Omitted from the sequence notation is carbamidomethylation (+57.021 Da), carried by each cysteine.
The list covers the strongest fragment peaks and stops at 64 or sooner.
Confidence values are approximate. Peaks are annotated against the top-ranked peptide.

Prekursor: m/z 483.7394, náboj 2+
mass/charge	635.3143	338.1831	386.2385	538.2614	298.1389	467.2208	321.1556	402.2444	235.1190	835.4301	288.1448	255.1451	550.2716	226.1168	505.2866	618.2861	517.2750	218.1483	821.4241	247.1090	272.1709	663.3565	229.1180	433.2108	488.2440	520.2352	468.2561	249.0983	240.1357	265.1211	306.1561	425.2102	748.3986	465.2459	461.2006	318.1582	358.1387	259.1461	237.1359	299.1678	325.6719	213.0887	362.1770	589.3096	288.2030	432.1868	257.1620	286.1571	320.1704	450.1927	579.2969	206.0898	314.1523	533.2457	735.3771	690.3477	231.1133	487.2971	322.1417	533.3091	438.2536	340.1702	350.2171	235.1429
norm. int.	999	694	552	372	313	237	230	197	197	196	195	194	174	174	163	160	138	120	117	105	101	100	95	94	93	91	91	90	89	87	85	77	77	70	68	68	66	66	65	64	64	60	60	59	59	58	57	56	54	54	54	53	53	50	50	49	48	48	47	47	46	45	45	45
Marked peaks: y2 +YR (338.1831); y3 +E (467.2208); y4 +A (538.2614); y5 +P (635.3143); y5^2 (318.1582); y6 +L (748.3986); y7 +S (835.4301); y2-H2O (320.1704); y2-NH3 (321.1556); y5-NH3 (618.2861); b3-H2O (314.1523); int PAE (298.1389); int PAEY (461.2006)
Match: MSLPAEYR (almost certain)
Modifications: none
Chemical formula: C42H67N11O13S
Theoretical neutral mass: 965.4641 Da
Error: +0.2 ppm
Share of listed intensity explained: 42%
Backbone bonds with an ion: 6 of 7
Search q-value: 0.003
Measured neutral mass: 965.464 Da

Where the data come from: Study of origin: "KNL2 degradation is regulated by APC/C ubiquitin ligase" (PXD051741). Source species: Arabidopsis thaliana. Recorded for this sample: extract: IgG bead affinity purification, in-gel tryptic digest. Cleavage enzyme: trypsin. Which instrument? maXis.